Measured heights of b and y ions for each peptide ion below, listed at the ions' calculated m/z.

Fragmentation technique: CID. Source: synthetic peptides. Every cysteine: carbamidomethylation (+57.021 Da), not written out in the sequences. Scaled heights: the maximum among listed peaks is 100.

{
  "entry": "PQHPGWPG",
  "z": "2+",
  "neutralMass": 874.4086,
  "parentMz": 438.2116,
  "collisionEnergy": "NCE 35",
  "productMz": [173.092,226.119,325.656,352.169,359.171,363.178,389.685,400.696,416.193,460.230,513.246,517.252,650.305,703.331,778.363],
  "y": [63,5,2,8,9,51,1,25,7,1,54,9,2,100,1],
  "assignment": ["y2","b2","y6²⁺","b6²⁺","y3","b3","y7²⁺","b7²⁺","y4","b4","y5","b5","y6","b6","y7"]
}

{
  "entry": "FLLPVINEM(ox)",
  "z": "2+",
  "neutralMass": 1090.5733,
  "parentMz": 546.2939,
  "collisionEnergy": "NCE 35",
  "productMz": [166.053,261.160,295.096,374.244,409.139,471.297,522.223,570.365,683.449,718.344,797.492,831.428,926.535,944.512],
  "y": [4,21,3,39,78,11,18,17,100,76,5,2,9,1],
  "assignment": ["y1","b2","y2","b3","y3","b4","y4","b5","b6","y6","b7","y7","b8","y8"]
}

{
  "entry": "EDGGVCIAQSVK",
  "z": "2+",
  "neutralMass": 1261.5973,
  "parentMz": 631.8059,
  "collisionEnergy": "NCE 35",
  "productMz": [245.077,246.181,323.200,333.213,403.215,452.750,458.188,461.272,481.260,509.771,532.309,567.285,618.219,645.393,731.303,802.340,805.424,904.492,930.399,961.514,1017.431,1018.535,1116.499,1133.562],
  "y": [1,3,2,17,2,2,10,17,2,9,55,2,2,24,6,4,100,7,6,3,1,8,5,1],
  "assignment": ["b2","y2","y6²⁺","y3","y7²⁺","y8²⁺","b5","y4","y9²⁺","y10²⁺","y5","y11²⁺","b6","y6","b7","b8","y7","y8","b9","y9","b10","y10","b11","y11"]
}

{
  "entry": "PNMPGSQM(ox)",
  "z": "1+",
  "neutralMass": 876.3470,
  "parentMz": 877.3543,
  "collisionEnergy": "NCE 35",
  "productMz": [343.143,497.218,535.218,584.250,666.259,712.308],
  "y": [1,2,100,4,25,25],
  "assignment": ["b3","b5","y5","b6","y6","b7"]
}